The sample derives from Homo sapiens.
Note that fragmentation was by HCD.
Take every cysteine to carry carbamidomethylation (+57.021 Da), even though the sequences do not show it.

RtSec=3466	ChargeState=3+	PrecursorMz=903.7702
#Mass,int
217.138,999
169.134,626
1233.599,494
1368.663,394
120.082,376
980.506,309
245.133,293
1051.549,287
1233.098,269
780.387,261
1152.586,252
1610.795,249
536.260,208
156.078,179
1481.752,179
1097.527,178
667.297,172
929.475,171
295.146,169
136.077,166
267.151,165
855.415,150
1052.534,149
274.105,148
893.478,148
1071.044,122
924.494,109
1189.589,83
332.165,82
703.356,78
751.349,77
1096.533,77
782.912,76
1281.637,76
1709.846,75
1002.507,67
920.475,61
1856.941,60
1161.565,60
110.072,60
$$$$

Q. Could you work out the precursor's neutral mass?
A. A neutral mass of 2708.289 Da follows from (m/z − 1.00728) × 3.

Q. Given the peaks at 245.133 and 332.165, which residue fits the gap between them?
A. A difference of 87.032 is observed; it matches serine (S), residue mass 87.032.

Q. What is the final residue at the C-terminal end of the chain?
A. It is histidine (H).

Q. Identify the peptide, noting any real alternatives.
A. IMSGESTFFVELSETASILMHATAH, probability 0.99

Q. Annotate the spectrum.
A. {"immonium H": 110.072, "immonium F": 120.082, "y1+": 156.078, "a2+": 217.138, "b2+": 245.133, "int. FF-CO": 267.151, "int. SGE": 274.105, "int. FF": 295.146, "b3+": 332.165, "y5+": 536.260, "y6+": 667.297, "y7+": 780.387, "y8+": 893.478, "y9+": 980.506, "y18++": 1002.507, "y10+": 1051.549, "y20++": 1096.533, "y11+": 1152.586, "y22++": 1189.589, "y23++": 1233.098, "y23++ iso1": 1233.599, "y12+": 1281.637, "y13+": 1368.663, "y14+": 1481.752, "y15+": 1610.795, "y16+": 1709.846, "y17+": 1856.941}

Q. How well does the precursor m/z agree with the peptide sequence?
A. The computed m/z is 903.7681; the error is therefore +2.3 ppm.

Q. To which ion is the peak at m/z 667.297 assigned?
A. Ion: y6+. m/z: 667.297. Corresponds to the last 6 residues (MHATAH), charge 1+.

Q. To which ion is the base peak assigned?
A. m/z 217.138 represents a2+, namely the first 2 residues (IM), charge 1+, minus CO.

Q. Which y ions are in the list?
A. y1, y5, y6, y7, y8, y9, y10, y11, y12, y13, y14, y15, y16, y17, y18, y20, y22 and y23.